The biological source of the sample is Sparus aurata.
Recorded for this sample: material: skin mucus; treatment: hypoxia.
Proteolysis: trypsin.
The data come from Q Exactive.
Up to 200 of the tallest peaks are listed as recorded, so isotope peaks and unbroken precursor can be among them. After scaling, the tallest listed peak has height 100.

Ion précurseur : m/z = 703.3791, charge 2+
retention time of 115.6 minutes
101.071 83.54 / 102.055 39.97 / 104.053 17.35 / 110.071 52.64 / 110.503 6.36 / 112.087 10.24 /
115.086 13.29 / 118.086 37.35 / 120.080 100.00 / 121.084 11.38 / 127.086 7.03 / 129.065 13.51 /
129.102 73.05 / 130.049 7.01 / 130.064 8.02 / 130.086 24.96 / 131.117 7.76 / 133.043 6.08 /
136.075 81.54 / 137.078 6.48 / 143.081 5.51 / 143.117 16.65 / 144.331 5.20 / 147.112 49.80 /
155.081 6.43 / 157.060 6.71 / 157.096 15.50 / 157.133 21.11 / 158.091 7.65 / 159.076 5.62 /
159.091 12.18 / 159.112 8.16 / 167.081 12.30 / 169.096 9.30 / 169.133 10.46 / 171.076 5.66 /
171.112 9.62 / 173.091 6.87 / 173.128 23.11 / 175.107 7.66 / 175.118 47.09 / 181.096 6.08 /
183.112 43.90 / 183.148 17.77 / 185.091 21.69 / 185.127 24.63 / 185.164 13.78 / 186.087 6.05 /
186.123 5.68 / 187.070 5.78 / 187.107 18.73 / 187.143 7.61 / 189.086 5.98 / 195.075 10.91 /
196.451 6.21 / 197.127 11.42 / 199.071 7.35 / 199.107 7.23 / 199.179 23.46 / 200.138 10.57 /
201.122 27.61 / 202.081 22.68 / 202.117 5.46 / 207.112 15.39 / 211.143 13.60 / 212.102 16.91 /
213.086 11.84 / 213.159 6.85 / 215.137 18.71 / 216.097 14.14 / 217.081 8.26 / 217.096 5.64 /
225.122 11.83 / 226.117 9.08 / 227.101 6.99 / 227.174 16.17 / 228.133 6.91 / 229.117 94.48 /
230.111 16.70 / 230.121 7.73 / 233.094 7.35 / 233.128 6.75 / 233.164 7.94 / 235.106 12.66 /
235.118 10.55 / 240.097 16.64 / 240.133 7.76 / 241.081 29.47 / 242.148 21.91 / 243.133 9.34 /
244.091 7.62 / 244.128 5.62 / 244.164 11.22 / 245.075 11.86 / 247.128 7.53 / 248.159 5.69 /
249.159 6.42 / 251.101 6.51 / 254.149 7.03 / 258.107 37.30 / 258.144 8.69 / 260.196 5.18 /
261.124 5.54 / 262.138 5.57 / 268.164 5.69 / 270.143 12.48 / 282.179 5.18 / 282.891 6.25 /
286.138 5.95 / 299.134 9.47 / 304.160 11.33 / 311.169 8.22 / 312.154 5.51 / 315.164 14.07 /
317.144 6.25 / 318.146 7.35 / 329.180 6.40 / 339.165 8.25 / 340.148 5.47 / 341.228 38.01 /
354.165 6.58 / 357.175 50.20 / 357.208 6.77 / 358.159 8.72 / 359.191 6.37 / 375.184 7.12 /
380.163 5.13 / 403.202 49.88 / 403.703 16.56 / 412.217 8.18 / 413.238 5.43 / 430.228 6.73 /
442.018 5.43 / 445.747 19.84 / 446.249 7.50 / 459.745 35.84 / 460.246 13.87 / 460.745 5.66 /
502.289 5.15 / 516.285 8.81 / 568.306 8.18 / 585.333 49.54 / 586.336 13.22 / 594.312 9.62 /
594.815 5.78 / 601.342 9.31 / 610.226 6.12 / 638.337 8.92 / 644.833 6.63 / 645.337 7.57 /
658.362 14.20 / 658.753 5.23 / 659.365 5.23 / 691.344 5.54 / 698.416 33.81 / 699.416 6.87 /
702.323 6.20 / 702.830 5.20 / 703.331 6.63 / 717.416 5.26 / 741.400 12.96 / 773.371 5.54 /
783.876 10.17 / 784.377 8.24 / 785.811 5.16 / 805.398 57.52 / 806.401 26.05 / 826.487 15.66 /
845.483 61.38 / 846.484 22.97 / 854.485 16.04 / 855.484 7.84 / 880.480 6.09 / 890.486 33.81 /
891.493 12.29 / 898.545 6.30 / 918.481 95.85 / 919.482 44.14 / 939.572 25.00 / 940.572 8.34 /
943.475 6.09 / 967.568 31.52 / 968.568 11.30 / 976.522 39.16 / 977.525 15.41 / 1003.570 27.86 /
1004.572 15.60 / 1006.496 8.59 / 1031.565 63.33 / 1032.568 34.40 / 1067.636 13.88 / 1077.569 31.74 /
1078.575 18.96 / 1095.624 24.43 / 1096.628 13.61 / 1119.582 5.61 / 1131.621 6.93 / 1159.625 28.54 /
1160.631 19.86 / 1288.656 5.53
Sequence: LSQTMFLPLAER (confidence 0.99)
Explained intensity: 24%
Bond coverage: 8 of 11
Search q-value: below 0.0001
Protein match: N-alpha-acetyltransferase 25, NatB auxiliary subunit (NAA25, A0A671UG68)
Observed mass: 1404.744 Da
Assignments: y_1 = 175.118, y_2 = 304.160, y_5 = 585.333, y_6 = 698.416, y_7 = 845.483, y_8 = 976.522, y_9 = 1077.569, b_2 = 201.122, b_3 = 329.180, b_4 = 430.228, y_1-NH3 = 158.091, y_5-NH3 = 568.306, y_10-H2O^2 = 594.312, b_2-H2O = 183.112, b_3-H2O = 311.169, b_3-NH3 = 312.154, b_4-H2O = 412.217, a_2 = 173.128, int. PLA = 282.179, int. SQT-H2O = 299.134, int. SQT = 317.144, int. TMF = 380.163, imm Q = 101.071, imm E = 102.055, imm M = 104.053, imm R-NH3 = 112.087, imm F = 120.080, imm F+i = 121.084, y_5+i = 586.336, y_10-H2O^2+i = 594.815, y_6+i = 699.416, y_7+i = 846.484, y_8+i = 977.525, y_9+i = 1078.575